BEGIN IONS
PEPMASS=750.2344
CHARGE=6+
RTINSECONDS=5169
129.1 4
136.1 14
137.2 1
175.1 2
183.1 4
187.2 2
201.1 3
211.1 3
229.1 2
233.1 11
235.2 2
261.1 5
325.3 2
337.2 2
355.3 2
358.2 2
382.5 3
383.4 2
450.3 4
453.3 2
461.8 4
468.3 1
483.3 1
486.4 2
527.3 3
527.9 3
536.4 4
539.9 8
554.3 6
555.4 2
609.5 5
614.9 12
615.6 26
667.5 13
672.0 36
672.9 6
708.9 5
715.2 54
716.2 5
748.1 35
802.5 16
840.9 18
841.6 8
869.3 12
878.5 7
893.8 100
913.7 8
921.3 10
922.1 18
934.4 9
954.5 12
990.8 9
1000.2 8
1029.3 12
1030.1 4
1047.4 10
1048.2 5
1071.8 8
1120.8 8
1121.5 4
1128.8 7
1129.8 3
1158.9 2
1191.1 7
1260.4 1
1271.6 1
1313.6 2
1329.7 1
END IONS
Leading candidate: AKGPVTIPYPLFQSHVEDLYVEGLPEGIPFRRPSTYGIPR 0.99
Modified residues: none | Elemental formula: C210H319N53O57 | Monoisotopic mass: 4495.3692 Da | Precursor error: -1.4 ppm | Share of listed intensity explained: 32% | Order not fixed by the main ion series: A1-G3, P4-V5, P8-Q13, E17-D18, V21-L24, P25-P39
Ion assignments: b3++ = 129.1 | immonium Y = 136.1 | y1+ = 175.1 | b2-NH3+ = 183.1 | a3+ = 229.1 | b5+ = 453.3 | b6-H2O+ = 536.4 | b6+ = 554.3 | b6+ isotope = 555.4 | b7+ = 667.5 | y20+++ = 748.1 | y21+++ = 802.5 | y24+++ = 921.3 | y16++ = 922.1 | y25+++ = 954.5 | b18++ = 990.8 | y26+++ = 1000.2 | y27+++ = 1029.3 | b19++ = 1047.4 | y28+++ or y19++ = 1071.8 | b20++ = 1128.8

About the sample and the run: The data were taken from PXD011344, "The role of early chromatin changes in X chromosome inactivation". organism=Mus musculus. Sample conditions: strain: TX1072 female embryonic stem cell line or derived clone; material: embryonic stem cell nuclear extract; extract: anti-FLAG immunoprecipitation, on-bead digest. The peptides come from proteins digested with trypsin. Spectra from Orbitrap Fusion, fragmentation method HCD. MS2 resolution: low (0.5 m/z tolerance).